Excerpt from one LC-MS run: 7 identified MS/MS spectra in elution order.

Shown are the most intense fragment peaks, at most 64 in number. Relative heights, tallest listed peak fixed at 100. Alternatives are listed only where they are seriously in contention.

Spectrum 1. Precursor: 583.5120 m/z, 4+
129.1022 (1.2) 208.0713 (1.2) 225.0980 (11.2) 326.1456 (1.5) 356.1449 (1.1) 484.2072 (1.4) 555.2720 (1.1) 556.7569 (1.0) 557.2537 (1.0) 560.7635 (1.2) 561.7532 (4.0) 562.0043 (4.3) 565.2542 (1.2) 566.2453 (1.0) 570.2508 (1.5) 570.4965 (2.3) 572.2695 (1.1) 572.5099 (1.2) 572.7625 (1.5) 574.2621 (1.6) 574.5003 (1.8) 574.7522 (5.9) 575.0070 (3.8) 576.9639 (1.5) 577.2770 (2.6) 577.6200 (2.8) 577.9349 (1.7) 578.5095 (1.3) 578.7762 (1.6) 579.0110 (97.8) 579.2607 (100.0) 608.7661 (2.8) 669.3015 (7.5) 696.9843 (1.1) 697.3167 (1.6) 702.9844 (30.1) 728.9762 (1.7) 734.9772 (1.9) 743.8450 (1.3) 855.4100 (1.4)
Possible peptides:
  SHTGERPYQC[Carbamidomethyl]PYC[Carbamidomethyl]EKGFSK [90%]
Formula: C100H147N29O32S2
Calculated mass: 2330.0208 Da
Precursor neutral mass: 2330.019 Da
Order not shown by the fragments: G4-C10, P11-Y12, C13-S18
Fragment ions: [(579.2607, "precursor-NH3⁴⁺"), (579.0110, "precursor-H2O⁴⁺"), (702.9844, "y(17)³⁺"), (225.0980, "b(2)"), (669.3015, "y(16)³⁺"), (562.0043, "y(18)⁴⁺ M+1"), (561.7532, "y(18)⁴⁺"), (608.7661, "b(10)²⁺"), (728.9762, "b(18)³⁺"), (326.1456, "b(3)"), (855.4100, "y(7)"), (129.1022, "y(1)-H2O")]

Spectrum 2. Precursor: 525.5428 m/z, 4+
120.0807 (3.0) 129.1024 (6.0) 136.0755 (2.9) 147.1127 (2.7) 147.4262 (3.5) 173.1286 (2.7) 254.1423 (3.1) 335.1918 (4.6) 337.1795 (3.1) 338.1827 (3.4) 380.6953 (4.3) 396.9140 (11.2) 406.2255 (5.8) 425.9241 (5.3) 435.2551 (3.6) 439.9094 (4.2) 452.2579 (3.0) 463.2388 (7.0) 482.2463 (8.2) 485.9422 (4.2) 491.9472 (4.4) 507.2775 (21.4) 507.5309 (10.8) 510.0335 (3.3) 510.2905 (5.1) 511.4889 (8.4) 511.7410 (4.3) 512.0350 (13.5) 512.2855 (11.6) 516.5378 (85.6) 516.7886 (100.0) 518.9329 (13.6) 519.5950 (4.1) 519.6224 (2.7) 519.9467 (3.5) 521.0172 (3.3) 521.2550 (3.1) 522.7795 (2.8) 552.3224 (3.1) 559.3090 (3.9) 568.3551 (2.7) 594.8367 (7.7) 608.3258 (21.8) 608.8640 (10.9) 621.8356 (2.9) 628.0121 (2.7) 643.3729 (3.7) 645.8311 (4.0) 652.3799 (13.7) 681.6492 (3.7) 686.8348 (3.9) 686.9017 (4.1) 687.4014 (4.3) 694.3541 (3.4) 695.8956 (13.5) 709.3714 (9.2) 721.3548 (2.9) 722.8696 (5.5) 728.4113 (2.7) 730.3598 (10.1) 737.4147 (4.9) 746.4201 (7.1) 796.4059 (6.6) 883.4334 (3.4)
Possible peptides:
  SRPVKPKFYLSSTTTASTK [99%]
Formula: C94H155N25O29
Calculated mass: 2098.1423 Da
Precursor neutral mass: 2098.142 Da
Order not shown by the fragments: S1-K5, P6-Y9, S17-T18
Fragment ions: [(608.3258, "y(6)"), (507.2775, "y(5)"), (652.3799, "b(11)²⁺"), (695.8956, "b(12)²⁺"), (608.8640, "b(10)²⁺"), (709.3714, "y(7)"), (746.4201, "b(13)²⁺"), (796.4059, "y(8)"), (129.1024, "y(1)-H2O"), (406.2255, "y(4)"), (737.4147, "b(13)-H2O²⁺"), (335.1918, "y(3)"), (643.3729, "b(11)-H2O²⁺"), (435.2551, "b(11)³⁺"), (883.4334, "y(9)"), (552.3224, "b(9)²⁺"), (254.1423, "y(5)²⁺"), (120.0807, "immonium F"), (136.0755, "immonium Y"), (147.1127, "y(1)"), (568.3551, "b(5)")]

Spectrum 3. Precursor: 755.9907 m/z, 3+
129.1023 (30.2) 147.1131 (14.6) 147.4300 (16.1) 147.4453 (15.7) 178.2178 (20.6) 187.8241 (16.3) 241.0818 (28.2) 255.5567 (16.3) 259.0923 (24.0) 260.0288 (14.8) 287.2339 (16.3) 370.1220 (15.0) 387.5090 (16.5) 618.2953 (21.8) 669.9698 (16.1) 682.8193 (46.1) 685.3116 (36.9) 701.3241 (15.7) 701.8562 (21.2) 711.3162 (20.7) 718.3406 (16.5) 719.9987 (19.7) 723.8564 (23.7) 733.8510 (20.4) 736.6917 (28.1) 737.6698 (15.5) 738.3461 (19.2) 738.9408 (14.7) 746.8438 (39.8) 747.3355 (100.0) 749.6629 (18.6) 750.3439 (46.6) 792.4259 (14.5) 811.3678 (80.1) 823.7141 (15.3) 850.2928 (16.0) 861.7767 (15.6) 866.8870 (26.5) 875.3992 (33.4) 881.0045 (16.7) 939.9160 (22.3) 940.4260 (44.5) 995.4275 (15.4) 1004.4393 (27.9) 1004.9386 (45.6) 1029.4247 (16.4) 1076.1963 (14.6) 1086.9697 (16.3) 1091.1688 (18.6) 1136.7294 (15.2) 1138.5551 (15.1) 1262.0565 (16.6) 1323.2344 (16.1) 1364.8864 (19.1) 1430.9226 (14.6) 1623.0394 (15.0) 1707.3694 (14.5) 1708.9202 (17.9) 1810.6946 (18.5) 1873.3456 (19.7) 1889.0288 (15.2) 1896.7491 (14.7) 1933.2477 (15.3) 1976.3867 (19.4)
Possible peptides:
  EEEEQQEEEEVRSAENSSK [90%]
Formula: C88H140N26O44
Calculated mass: 2264.9517 Da
Precursor neutral mass: 2264.950 Da
Order not shown by the fragments: E9-S18
Fragment ions: [(747.3355, "y(13)²⁺"), (811.3678, "y(14)²⁺"), (682.8193, "y(12)²⁺"), (1004.9386, "y(17)²⁺ M+1"), (940.4260, "y(16)²⁺ M+1"), (875.3992, "y(15)²⁺"), (129.1023, "y(1)-H2O"), (241.0818, "b(2)-H2O"), (1004.4393, "y(17)²⁺"), (866.8870, "y(15)-NH3²⁺"), (259.0923, "b(2)"), (939.9160, "y(16)²⁺"), (618.2953, "y(11)²⁺"), (995.4275, "y(17)-H2O²⁺"), (370.1220, "b(3)-H2O"), (147.1131, "y(1)")]

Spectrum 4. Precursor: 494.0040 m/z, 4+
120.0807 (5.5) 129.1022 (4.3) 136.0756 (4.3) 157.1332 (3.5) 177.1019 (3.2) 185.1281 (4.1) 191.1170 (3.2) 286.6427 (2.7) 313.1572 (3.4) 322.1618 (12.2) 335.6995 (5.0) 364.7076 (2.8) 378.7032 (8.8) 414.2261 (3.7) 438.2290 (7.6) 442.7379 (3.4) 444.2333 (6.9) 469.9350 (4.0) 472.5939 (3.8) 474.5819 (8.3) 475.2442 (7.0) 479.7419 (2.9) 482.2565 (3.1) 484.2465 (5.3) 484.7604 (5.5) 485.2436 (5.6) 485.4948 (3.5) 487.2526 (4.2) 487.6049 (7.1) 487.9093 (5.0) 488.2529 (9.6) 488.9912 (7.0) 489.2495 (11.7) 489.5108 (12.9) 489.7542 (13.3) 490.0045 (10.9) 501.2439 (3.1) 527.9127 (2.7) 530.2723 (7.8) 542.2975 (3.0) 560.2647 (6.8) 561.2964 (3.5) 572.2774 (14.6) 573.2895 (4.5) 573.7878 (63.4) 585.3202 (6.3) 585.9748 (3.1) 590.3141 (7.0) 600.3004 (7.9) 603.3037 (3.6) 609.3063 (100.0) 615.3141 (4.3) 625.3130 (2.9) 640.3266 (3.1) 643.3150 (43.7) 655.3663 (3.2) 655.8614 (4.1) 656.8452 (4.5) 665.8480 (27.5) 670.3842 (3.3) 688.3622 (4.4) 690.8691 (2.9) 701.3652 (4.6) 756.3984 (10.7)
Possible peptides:
  TRGGEAALASARPATDC[Carbamidomethyl]LR [90%]
Formula: C79H137N29O28S
Calculated mass: 1971.9909 Da
Precursor neutral mass: 1971.987 Da
Order not shown by the fragments: T1-E5, A11-L18
Fragment ions: [(609.3063, "y(11)²⁺"), (573.7878, "y(10)²⁺"), (643.3150, "b(7)"), (665.8480, "y(12)²⁺"), (572.2774, "b(6)"), (322.1618, "b(7)²⁺"), (756.3984, "b(8)"), (378.7032, "b(8)²⁺"), (600.3004, "b(18)³⁺"), (530.2723, "y(9)²⁺"), (444.2333, "y(12)³⁺"), (484.2465, "b(11)-H2O²⁺"), (701.3652, "y(13)²⁺"), (656.8452, "y(12)-H2O²⁺"), (185.1281, "internal AL"), (414.2261, "b(9)²⁺"), (157.1332, "internal AL-CO"), (313.1572, "b(7)-H2O²⁺"), (501.2439, "b(5)"), (286.6427, "b(6)²⁺")]

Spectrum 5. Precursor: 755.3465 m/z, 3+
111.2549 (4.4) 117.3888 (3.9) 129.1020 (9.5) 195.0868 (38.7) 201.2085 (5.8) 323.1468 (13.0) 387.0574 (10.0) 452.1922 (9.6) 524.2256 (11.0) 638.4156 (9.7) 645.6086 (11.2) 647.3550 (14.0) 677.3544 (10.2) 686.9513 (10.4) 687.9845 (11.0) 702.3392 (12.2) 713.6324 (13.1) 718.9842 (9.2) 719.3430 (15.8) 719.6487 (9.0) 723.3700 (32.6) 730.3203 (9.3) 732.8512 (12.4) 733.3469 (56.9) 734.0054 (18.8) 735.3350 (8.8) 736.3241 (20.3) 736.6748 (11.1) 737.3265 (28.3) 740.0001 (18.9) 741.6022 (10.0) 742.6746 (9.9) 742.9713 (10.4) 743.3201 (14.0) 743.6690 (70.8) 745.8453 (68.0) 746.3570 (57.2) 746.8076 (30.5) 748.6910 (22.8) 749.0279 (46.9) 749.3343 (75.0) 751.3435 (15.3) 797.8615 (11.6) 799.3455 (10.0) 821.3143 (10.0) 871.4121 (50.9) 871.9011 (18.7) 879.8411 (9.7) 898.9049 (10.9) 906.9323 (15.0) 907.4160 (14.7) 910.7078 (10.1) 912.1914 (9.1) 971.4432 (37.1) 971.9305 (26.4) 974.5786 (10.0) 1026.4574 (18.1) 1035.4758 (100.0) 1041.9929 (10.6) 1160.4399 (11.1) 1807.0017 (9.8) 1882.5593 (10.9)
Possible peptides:
  GHQEAFEPAERAWEHNAER [90%]
Formula: C97H138N32O32
Calculated mass: 2263.0155 Da
Precursor neutral mass: 2263.018 Da
Order not shown by the fragments: G1-H2, P8-R19
Fragment ions: [(1035.4758, "y(17)²⁺"), (749.3343, "precursor-H2O³⁺"), (733.3469, "y(12)²⁺"), (871.4121, "y(14)²⁺"), (195.0868, "b(2)"), (971.4432, "y(16)²⁺"), (737.3265, "y(6)-H2O"), (971.9305, "b(17)-H2O²⁺"), (1026.4574, "y(17)-H2O²⁺"), (906.9323, "y(15)²⁺"), (323.1468, "b(3)"), (797.8615, "y(13)²⁺"), (524.2256, "internal AWEH"), (799.3455, "b(7)"), (452.1922, "b(4)")]

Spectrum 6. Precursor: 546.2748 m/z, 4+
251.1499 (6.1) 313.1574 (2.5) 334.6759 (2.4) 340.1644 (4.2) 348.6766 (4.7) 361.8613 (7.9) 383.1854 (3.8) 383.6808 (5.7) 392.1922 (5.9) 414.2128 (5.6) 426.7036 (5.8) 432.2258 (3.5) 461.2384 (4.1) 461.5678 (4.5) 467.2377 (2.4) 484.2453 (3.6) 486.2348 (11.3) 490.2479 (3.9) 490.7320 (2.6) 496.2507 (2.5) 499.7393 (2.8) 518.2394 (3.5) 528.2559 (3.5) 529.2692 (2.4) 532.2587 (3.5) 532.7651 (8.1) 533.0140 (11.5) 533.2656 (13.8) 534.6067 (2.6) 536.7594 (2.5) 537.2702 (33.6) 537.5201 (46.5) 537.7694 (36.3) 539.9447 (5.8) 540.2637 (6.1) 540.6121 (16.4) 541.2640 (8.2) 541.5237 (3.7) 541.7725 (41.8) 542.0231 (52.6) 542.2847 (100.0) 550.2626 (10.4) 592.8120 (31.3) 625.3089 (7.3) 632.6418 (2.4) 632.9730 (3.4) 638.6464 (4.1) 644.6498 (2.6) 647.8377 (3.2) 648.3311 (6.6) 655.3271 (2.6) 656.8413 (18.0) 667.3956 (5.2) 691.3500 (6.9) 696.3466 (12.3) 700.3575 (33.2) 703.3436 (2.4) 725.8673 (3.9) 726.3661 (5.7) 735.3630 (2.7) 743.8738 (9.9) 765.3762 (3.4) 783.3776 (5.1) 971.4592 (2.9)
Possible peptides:
  LHYPNASSQTPNFPAPERR [90%]
Formula: C96H144N30O29
Calculated mass: 2181.0715 Da
Precursor neutral mass: 2181.070 Da
Order not shown by the fragments: L1-H2, P4-N5, P11-R19
Fragment ions: [(542.2847, "y(9)²⁺"), (542.0231, "precursor-NH3⁴⁺"), (541.7725, "precursor-H2O⁴⁺"), (700.3575, "y(12)²⁺"), (592.8120, "y(10)²⁺"), (656.8413, "y(11)²⁺"), (696.3466, "b(6)"), (550.2626, "b(10)²⁺"), (743.8738, "y(13)²⁺"), (361.8613, "y(9)³⁺"), (625.3089, "b(5)"), (691.3500, "y(12)-H2O²⁺"), (648.3311, "y(11)-NH3²⁺"), (251.1499, "b(2)"), (392.1922, "b(7)²⁺"), (426.7036, "b(8)-H2O²⁺"), (383.6808, "b(7)-NH3²⁺"), (414.2128, "b(3)"), (783.3776, "b(7)"), (348.6766, "b(6)²⁺"), (340.1644, "b(6)-NH3²⁺"), (383.1854, "b(7)-H2O²⁺"), (647.8377, "y(11)-H2O²⁺"), (499.7393, "b(9)²⁺"), (735.3630, "y(13)-NH3²⁺"), (490.7320, "b(9)-H2O²⁺"), (644.6498, "y(17)³⁺"), (313.1574, "b(5)²⁺"), (496.2507, "y(13)³⁺"), (467.2377, "y(12)³⁺")]

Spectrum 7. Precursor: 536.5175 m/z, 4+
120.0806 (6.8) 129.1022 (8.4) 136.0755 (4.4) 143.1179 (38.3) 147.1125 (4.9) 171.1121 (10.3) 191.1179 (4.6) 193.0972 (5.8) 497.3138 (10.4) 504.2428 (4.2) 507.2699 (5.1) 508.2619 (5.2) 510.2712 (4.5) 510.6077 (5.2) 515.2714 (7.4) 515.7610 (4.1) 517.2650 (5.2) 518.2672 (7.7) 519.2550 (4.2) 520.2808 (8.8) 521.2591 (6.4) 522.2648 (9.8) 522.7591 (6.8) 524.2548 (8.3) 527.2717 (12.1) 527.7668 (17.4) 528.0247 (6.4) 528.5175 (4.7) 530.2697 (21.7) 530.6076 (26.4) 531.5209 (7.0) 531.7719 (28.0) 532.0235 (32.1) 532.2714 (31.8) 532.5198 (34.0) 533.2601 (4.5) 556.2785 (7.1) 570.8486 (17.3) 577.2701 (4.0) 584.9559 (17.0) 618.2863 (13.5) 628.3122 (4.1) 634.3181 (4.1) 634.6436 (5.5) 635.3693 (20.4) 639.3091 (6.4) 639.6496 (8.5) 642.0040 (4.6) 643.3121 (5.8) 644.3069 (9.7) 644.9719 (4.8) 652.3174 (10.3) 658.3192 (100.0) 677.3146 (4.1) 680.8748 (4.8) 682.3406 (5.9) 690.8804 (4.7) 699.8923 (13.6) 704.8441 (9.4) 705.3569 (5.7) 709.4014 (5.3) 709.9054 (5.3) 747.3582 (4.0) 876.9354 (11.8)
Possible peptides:
  GIGYSSGLPRHQC[Carbamidomethyl]FHIGEK [90%]
Formula: C94H143N29O27S
Calculated mass: 2142.0429 Da
Precursor neutral mass: 2142.041 Da
Order not shown by the fragments: G1-I2, S5-L8, P9-E18
Fragment ions: [(658.3192, "y(17)³⁺"), (143.1179, "a(2)"), (584.9559, "y(15)³⁺"), (876.9354, "y(15)²⁺"), (171.1121, "b(2)"), (704.8441, "y(11)²⁺"), (639.6496, "y(16)³⁺ M+1"), (129.1022, "y(1)-H2O"), (120.0806, "immonium F"), (639.3091, "y(16)³⁺"), (147.1125, "y(1)"), (136.0755, "immonium Y")]

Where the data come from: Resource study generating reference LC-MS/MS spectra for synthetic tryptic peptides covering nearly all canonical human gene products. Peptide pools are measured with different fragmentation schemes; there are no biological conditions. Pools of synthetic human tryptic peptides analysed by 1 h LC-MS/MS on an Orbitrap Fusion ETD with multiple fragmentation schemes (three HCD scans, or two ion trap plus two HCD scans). Sample details: run type: standard. Fragmentation was done with HCD. Sample: chemically synthesised peptides.